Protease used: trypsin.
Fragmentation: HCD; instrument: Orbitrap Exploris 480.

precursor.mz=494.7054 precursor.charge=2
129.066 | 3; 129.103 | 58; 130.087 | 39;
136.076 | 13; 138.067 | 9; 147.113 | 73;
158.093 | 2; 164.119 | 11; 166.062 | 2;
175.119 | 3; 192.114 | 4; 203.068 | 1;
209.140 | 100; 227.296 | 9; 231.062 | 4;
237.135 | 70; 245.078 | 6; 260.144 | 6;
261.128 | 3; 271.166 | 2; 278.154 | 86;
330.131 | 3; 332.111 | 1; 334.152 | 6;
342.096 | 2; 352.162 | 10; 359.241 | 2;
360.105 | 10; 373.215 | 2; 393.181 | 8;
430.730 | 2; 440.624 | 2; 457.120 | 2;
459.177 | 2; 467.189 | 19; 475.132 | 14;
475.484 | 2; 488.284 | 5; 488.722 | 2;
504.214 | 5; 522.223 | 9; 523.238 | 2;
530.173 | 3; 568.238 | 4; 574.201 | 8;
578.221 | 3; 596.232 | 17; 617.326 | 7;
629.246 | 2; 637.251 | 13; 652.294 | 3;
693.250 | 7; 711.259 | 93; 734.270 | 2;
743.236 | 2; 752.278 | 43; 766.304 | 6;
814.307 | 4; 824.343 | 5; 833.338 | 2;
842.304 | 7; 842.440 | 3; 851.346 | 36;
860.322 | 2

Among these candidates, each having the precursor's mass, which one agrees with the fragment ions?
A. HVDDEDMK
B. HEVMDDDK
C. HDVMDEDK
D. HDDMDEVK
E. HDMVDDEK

It's A: HVDDEDMK. Matched ions (b and y): 13 for A, 3 for B, 5 for C, 4 for D and 3 for E.

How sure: 99%
Peak assignments:
  129.103 y1-H2O
  130.087 y1-NH3
  147.113 y1
  203.068 internal DD-CO
  209.140 a2
  231.062 internal DD
  237.135 b2
  245.078 internal DE
  260.144 y2-H2O
  261.128 y2-NH3
  278.154 y2
  330.131 internal VDD
  334.152 b3-H2O
  342.096 internal DDE-H2O
  352.162 b3
  360.105 internal DDE
  393.181 y3
  467.189 b4
  475.132 internal DDED
  504.214 y4-H2O
  522.223 y4
  568.238 a5
  578.221 b5-H2O
  596.232 b5
  637.251 y5
  693.250 b6-H2O
  711.259 b6
  734.270 y6-H2O
  752.278 y6
  814.307 a7
  833.338 y7-H2O
  842.304 b7
  851.346 y7